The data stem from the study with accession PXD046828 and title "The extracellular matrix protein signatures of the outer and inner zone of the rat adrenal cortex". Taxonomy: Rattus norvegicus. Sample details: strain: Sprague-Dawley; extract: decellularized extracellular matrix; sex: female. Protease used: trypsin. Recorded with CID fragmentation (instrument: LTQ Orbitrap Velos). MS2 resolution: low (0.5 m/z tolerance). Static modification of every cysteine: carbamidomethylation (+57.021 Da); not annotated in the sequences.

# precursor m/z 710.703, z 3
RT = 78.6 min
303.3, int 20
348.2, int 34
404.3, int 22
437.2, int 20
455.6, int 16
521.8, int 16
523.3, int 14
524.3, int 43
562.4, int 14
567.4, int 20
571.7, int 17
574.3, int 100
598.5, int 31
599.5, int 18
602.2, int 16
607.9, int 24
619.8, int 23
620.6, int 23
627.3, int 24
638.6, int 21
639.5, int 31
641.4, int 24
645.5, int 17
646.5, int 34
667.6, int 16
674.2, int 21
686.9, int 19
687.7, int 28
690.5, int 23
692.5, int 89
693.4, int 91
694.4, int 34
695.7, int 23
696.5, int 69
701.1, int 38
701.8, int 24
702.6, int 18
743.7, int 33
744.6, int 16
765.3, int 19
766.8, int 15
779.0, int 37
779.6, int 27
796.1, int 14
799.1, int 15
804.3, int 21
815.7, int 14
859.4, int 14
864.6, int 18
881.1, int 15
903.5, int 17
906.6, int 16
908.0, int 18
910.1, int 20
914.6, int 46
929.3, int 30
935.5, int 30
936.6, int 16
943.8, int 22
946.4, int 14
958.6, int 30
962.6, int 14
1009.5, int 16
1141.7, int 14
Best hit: GPP(ox)GAQGPP(ox)GSP(ox)GPLGIAGLTGAR
P(correct): 30%
Peak annotations:
303.3, int 20 y3
348.2, int 34 ?
404.3, int 22 y4
437.2, int 20 ?
455.6, int 16 ?
521.8, int 16 ?
523.3, int 14 ?
524.3, int 43 b6
562.4, int 14 ?
567.4, int 20 ?
571.7, int 17 ?
574.3, int 100 y6
598.5, int 31 y13++
599.5, int 18 ?
602.2, int 16 b14++
607.9, int 24 ?
619.8, int 23 ?
620.6, int 23 ?
627.3, int 24 y7-H2O
638.6, int 21 ?
639.5, int 31 ?
641.4, int 24 ?
645.5, int 17 y7
646.5, int 34 ?
667.6, int 16 ?
674.2, int 21 ?
686.9, int 19 b16++
687.7, int 28 ?
690.5, int 23 ?
692.5, int 89 ?
693.4, int 91 ?
694.4, int 34 ?
695.7, int 23 ?
696.5, int 69 ?
701.1, int 38 ?
701.8, int 24 ?
702.6, int 18 ?
743.7, int 33 b17++
744.6, int 16 ?
765.3, int 19 ?
766.8, int 15 ?
779.0, int 37 b18++
779.6, int 27 ?
796.1, int 14 ?
799.1, int 15 ?
804.3, int 21 y18++
815.7, int 14 y9
859.4, int 14 ?
864.6, int 18 ?
881.1, int 15 ?
903.5, int 17 y20++
906.6, int 16 ?
908.0, int 18 ?
910.1, int 20 ?
914.6, int 46 b21++
929.3, int 30 ?
935.5, int 30 b11
936.6, int 16 b11 isotope
943.8, int 22 ?
946.4, int 14 ?
958.6, int 30 ?
962.6, int 14 ?
1009.5, int 16 ?
1141.7, int 14 ?